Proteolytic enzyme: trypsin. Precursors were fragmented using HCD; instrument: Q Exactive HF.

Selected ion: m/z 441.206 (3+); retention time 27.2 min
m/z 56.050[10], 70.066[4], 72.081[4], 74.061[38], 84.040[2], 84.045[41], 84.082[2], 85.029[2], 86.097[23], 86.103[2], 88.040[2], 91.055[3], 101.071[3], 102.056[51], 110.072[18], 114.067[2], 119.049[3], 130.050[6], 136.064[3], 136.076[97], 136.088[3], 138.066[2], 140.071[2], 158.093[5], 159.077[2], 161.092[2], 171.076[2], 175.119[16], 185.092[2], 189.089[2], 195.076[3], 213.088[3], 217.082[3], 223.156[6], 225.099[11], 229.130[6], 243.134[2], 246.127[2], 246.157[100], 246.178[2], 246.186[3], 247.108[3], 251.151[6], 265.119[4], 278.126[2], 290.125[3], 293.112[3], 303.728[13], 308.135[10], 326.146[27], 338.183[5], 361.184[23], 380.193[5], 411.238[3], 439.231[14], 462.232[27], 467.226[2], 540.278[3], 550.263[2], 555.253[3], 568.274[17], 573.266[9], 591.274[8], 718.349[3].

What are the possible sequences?
TSHIEYETDAR, probability 99%

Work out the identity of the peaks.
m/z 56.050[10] ?, 70.066[4] ?, 72.081[4] ?, 74.061[38] a1, 84.040[2] ?, 84.045[41] immonium E-H2O, 84.082[2] ?, 85.029[2] ?, 86.097[23] immonium L/I, 86.103[2] ?, 88.040[2] immonium D, 91.055[3] ?, 101.071[3] ?, 102.056[51] immonium E, 110.072[18] immonium H, 114.067[2] ?, 119.049[3] ?, 130.050[6] ?, 136.064[3] ?, 136.076[97] immonium Y, 136.088[3] ?, 138.066[2] ?, 140.071[2] ?, 158.093[5] y1-NH3, 159.077[2] ?, 161.092[2] a2, 171.076[2] b2-H2O, 175.119[16] y1, 185.092[2] ?, 189.089[2] b2, 195.076[3] ?, 213.088[3] ?, 217.082[3] int TD, 223.156[6] int HI-CO, 225.099[11] int SH, 229.130[6] y2-NH3, 243.134[2] int IE, 246.127[2] ?, 246.157[100] y2, 246.178[2] ?, 246.186[3] ?, 247.108[3] ?, 251.151[6] int HI, 265.119[4] int EY-CO, 278.126[2] ?, 290.125[3] ?, 293.112[3] int EY, 303.728[13] ?, 308.135[10] b3-H2O, 326.146[27] b3, 338.183[5] int SHI, 361.184[23] y3, 380.193[5] int HIE, 411.238[3] a4, 439.231[14] b4, 462.232[27] y4, 467.226[2] int SHIE, 540.278[3] a5, 550.263[2] b5-H2O, 555.253[3] ?, 568.274[17] b5, 573.266[9] y5-H2O, 591.274[8] y5, 718.349[3] ?.

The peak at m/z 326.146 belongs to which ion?
m/z 326.146: b3, the first 3 residues (TSH), charge 1+.

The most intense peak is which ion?
The ion y2 gives the peak at m/z 246.157; it corresponds to the last 2 residues (AR), charge 1+.

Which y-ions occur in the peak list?
y1, y2, y3, y4 and y5.